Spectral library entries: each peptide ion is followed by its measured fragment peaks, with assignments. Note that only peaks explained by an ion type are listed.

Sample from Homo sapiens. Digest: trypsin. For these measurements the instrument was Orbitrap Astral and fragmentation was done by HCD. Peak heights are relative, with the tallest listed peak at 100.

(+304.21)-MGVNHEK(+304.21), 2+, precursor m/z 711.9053
<peaks>
> (987.558 16%) <y6+>
> (972.484 34%) <b6+>
> (843.447 56%) <b5+>
> (831.468 18%) <y4+>
> (815.451 43%) <a5+>
> (717.420 37%) <y3+>
> (706.389 100%) <b4+>
> (703.394 47%) <precursor-NH3++>
> (592.344 34%) <b3+>
> (580.360 56%) <y2+>
> (564.350 30%) <a3+>
> (493.277 34%) <b2+>
> (451.316 66%) <y1+>
> (436.253 47%) <b1+>
> (305.214 71%) <whole tag>
> (110.071 19%) <Imm-H>
</peaks>
Estimated confidence: 0.99

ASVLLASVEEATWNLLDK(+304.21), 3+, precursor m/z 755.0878
<peaks>
> (1092.644 6%) <y6+>
> (906.560 11%) <y5+>
> (889.535 5%) <y5-NH3+>
> (792.513 13%) <y4+>
> (723.436 7%) <b8-H2O+>
> (679.429 67%) <y3+>
> (566.347 100%) <y2+>
> (555.350 6%) <b6+>
> (484.311 7%) <b5+>
> (466.299 9%) <b5-H2O+>
> (456.317 8%) <a5+>
> (451.318 62%) <y1+>
> (414.212 5%) <int. WNL>
> (402.177 15%) <int. TWN>
> (387.185 8%) <int. ASVE>
> (371.228 19%) <b4+>
> (353.218 14%) <b4-H2O+>
> (330.129 6%) <int. EEA>
> (316.150 5%) <int. SVE>
> (305.214 9%) <whole tag>
> (301.128 9%) <int. WN>
> (300.193 10%) <int. SVL>
> (298.211 5%) <int. LLA>
> (298.139 10%) <int. SVE-H2O>
> (288.133 12%) <int. TW>
> (258.144 34%) <b3+>
> (240.134 48%) <b3-H2O+>
> (228.134 5%) <int. NL>
> (227.175 13%) <int. LL>
> (213.159 9%) <int. VL>
> (199.180 8%) <int. LL-CO>
> (187.107 8%) <int. SV>
> (185.165 8%) <int. VL-CO>
> (159.091 61%) <Imm-W>
> (159.075 9%) <b2+>
</peaks>
Estimated confidence: 0.99